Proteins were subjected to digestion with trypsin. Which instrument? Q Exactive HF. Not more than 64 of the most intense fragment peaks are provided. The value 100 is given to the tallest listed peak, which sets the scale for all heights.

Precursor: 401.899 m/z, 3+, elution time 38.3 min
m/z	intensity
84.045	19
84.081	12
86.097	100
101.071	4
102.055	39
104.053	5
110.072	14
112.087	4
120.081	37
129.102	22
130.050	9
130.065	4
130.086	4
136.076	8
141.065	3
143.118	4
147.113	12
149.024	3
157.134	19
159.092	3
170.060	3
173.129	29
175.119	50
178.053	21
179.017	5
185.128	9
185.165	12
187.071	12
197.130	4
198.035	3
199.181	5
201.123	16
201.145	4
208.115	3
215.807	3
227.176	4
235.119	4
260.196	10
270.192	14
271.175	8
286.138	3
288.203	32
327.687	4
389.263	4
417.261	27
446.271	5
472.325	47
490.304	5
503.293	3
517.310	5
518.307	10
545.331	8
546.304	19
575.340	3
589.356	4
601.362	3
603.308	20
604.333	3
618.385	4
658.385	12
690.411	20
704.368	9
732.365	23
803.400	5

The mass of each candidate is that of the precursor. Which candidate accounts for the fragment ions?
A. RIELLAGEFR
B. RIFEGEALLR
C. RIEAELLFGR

B
The b and y ions that match come to 2 for A, 11 for B and 2 for C.

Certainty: 99%
What each peak is: 84.045 [imm(E-18)], 86.097 [imm(L/I)], 102.055 [imm(E)], 112.087 [imm(R-17)], 120.081 [imm(F)], 157.134 [int. AL-28], 175.119 [y1], 185.128 [int. AL], 187.071 [int. EG], 199.181 [int. LL-28], 201.145 [y3(2+)], 227.176 [int. LL], 270.192 [b2], 271.175 [y2-17], 288.203 [y2], 389.263 [a3], 417.261 [b3], 472.325 [y4], 518.307 [a4], 546.304 [b4], 601.362 [y5], 658.385 [y6], 704.368 [a6], 732.365 [b6], 803.400 [b7]